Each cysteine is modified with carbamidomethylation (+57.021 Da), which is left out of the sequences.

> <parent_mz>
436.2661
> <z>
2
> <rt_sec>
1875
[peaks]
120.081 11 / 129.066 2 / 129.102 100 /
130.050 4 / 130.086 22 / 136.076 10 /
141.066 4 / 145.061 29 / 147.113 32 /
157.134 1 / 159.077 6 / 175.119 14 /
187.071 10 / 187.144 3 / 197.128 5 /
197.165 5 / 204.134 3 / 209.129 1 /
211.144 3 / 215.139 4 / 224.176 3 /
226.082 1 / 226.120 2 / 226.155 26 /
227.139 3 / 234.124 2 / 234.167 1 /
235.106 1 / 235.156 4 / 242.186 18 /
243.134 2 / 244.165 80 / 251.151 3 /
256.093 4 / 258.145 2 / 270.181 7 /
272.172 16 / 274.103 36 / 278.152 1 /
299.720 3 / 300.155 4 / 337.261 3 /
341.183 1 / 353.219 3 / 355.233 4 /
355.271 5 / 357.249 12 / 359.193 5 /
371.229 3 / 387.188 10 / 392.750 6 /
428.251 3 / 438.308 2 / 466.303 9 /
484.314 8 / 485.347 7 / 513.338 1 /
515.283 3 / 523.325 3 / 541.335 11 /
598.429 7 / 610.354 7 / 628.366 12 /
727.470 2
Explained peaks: y1-H2O = 129.10, y1-NH3 = 130.09, b2 = 145.06, y1 = 147.11, internal GE-CO = 159.08, internal GE = 187.07, internal IP = 211.14, internal EI-CO = 215.14, y2-H2O = 226.16, y2-NH3 = 227.14, internal IK = 242.19, internal EI = 243.13, y2 = 244.17, b3-H2O = 256.09, b5²⁺ = 258.15, b3 = 274.10, y5²⁺ = 299.72, internal GEI = 300.16, internal EIK-H2O = 353.22, y6-H2O²⁺ = 355.23, internal IKI = 355.27, y3 = 357.25, a4 = 359.19, internal EIK = 371.23, b4 = 387.19, y7²⁺ = 392.75, internal GEIK = 428.25, internal EIKI = 484.31, y4 = 485.35, b5 = 515.28, y5 = 598.43, b6-H2O = 610.35, b6 = 628.37, y6 = 727.47
Sequences that fit:
#1 SGEIKIPK | near certain, 99%
Mods: none | Formula: C39H70N10O12 | Calculated monoisotopic mass: 870.5175 Da | Precursor error: +0.2 ppm | Matched intensity: 78% | Bonds covered: 7 of 7 | Protein: Phosphatase/nucleotidase (TDE_0870, Q73PC9) | Organism: Treponema denticola

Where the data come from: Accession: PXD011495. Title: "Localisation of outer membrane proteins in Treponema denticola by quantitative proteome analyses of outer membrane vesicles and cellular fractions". The origin of the sample is Treponema denticola ATCC 35405. Recorded for this sample: strain: ATCC 35405. Proteins were subjected to digestion with trypsin. Mass spectrometer: Q Exactive.